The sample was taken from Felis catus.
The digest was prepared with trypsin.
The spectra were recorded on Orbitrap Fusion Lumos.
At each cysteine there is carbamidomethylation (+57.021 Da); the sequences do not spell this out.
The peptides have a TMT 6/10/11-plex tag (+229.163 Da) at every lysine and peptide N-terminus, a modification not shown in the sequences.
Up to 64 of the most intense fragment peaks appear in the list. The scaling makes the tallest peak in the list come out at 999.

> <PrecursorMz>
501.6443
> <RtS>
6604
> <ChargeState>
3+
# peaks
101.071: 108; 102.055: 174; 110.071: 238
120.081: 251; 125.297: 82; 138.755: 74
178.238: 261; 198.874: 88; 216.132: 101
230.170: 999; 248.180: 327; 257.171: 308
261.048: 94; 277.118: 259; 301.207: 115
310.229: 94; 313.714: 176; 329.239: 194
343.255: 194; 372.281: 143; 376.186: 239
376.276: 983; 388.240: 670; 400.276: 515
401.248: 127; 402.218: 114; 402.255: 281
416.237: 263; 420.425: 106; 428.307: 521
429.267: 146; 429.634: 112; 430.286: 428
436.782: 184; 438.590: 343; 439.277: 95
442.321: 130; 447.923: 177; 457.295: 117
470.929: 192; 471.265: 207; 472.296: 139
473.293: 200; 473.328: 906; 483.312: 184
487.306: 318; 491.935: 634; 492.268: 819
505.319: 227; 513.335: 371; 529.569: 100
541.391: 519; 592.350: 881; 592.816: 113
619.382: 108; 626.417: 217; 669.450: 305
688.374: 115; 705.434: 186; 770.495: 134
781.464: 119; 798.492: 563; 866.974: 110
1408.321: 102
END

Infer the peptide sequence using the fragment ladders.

Converting the precursor at m/z 501.6443 (3+) to neutral mass gives 1501.911 Da.

Series: y; read from: C-terminus; start: water plus a proton (19.018):
y1 376.276: +357.258 = K(+229.16)
y2 505.319: +129.043 = E
y3 592.350: +87.031 = S
y4 705.434: +113.084 = L/I
Taking the last y ion from MH+ leaves 797.48 = a gap, not read here

b series, read from the N-terminus, starting from a proton (1.007):
b1 329.239: +328.232 = V with the terminal +229.16
b2 428.307: +99.068 = V
b3 541.391: +113.084 = L/I
b4 669.450: +128.059 = Q
b5 798.492: +129.042 = E

Spectrum assigned to VVLQELSEK (calc. 1501.912 Da). These steps cannot tell L from I.

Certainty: confident
Labelled peaks:
101.07 → imm(Q)
102.06 → imm(E)
230.17 → cleaved tag
329.24 → b1
376.28 → y1
428.31 → b2
487.31 → y2-H2O
505.32 → y2
541.39 → b3
592.35 → y3
669.45 → b4
705.43 → y4
770.50 → a5
781.46 → b5-NH3
798.49 → b5